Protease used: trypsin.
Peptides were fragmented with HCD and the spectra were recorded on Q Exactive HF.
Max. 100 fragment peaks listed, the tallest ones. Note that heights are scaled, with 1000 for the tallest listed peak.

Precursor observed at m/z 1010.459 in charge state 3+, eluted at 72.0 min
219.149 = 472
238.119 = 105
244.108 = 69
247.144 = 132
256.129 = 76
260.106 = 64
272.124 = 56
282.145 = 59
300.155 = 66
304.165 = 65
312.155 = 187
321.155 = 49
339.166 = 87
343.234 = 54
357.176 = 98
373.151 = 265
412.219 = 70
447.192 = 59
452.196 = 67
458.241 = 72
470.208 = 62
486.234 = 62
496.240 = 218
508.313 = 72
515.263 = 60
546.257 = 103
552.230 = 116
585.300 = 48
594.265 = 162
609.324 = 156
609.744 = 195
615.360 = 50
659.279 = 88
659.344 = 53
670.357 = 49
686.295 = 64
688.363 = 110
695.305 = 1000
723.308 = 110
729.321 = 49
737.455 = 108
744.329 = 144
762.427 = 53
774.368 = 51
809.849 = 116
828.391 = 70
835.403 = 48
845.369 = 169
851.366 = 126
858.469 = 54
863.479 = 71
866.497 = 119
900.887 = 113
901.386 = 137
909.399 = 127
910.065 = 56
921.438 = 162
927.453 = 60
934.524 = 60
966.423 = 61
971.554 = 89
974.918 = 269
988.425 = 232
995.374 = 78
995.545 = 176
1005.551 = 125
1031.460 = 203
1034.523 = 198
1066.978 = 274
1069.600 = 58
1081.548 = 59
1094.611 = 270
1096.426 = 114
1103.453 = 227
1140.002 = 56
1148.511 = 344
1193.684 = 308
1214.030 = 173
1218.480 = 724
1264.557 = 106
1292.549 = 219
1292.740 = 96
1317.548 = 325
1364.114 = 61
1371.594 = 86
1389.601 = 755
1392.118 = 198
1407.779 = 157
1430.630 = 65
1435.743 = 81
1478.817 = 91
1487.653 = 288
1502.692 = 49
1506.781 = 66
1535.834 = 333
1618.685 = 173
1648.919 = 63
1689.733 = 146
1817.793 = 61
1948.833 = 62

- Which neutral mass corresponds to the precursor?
  Computed: 3028.355 Da. Method: (m/z − 1.00728) × 3.

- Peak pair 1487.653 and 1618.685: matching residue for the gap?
  The difference is 131.032, which corresponds to methionine (M), residue mass 131.040.

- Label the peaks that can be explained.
  594.265 is y5+, 723.308 is y6+ +E, 851.366 is y7+ +Q, 988.425 is y8+ +H, 1103.453 is y9+ +D, 552.230 is y9++, 1218.480 is y10+ +N[Deamidated], 609.744 is y10++, 1317.548 is y11+ +V, 659.279 is y11++, 1430.630 is y12+ +L, 1487.653 is y13+ +G, 744.329 is y13++, 1618.685 is y14+ +M, 809.849 is y14++, 1689.733 is y15+ +A, 845.369 is y15++, 1817.793 is y16+ +Q, 909.399 is y16++, 1948.833 is y17+ +M, 974.918 is y17++, 1031.460 is y18++ +L, 1066.978 is y19++ +A, 1148.511 is y20++ +Y, 1214.030 is y21++ +M, 1264.557 is y22++ +T, 1392.118 is y25++ +GPT, 247.144 is b2+ +FV, 304.165 is b3+ +G, 900.887 is y16-NH3++, 1140.002 is y20-NH3++, 585.300 is b6-H2O+, 219.149 is a2+, 238.119 is internal GPT-H2O, 256.129 is internal GPT, 260.106 is internal MQ, 282.145 is internal PTT-H2O, 300.155 is internal PTT, 357.176 is internal GPTT, 901.386 is y16-NH3++ isotope

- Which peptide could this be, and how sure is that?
  FVGPTTMYALMQAMGLVN[Deamidated]DHQEGC[Carbamidomethyl]TTR
Conf.: very strong

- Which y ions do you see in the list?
  y5, y6, y7, y8, y9, y10, y11, y12, y13, y14, y15, y16, y17, y18, y19, y20, y21, y22 and y25.

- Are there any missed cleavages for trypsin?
  Missed sites: 0.